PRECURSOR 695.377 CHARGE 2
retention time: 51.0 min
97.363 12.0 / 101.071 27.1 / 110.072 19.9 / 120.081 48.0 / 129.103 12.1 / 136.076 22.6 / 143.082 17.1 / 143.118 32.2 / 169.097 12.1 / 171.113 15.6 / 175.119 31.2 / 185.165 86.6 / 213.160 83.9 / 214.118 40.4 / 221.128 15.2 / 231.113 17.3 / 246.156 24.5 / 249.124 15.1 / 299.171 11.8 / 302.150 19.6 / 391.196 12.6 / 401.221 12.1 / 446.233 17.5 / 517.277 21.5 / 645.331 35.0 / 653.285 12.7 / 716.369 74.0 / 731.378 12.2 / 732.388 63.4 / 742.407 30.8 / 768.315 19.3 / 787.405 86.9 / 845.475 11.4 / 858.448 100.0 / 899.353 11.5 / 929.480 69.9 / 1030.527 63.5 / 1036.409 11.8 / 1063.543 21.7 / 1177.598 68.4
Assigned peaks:
858.448  y9+
787.405  y8+
185.165  a2+
213.160  b2+
716.369  y7+
929.480  y10+
1177.598  y12+
1030.527  y11+
120.081  imm(F)
214.118  internal-AAA
645.331  y6+
175.119  y1+
101.071  imm(Q)
246.156  y2+
517.277  y5+
446.233  y4+
231.113  internal-FT-H2O
143.082  internal-AA
221.128  internal-FT-CO
249.124  internal-FT
391.196  internal-FTAA
Ranking: {"IVFTAAAAQAAEAR": "99%"}
Explained intensity: 72%
Backbone bonds with an ion: 11 of 13
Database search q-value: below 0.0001
From protein: Pyruvate, phosphate dikinase (Pden_0541, A1AZF9)
Protein positions: 375-388
Measured neutral mass: 1388.739 Da
Stretches of unproven order: I1-V2, A11-E12

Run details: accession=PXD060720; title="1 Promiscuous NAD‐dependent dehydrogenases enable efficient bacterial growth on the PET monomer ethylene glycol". Sample origin: Paracoccus denitrificans SD1. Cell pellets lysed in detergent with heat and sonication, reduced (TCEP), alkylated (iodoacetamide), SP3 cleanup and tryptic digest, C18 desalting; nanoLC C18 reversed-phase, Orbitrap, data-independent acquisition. Proteolysis: trypsin. Recorded with HCD fragmentation (instrument: Orbitrap Exploris 480).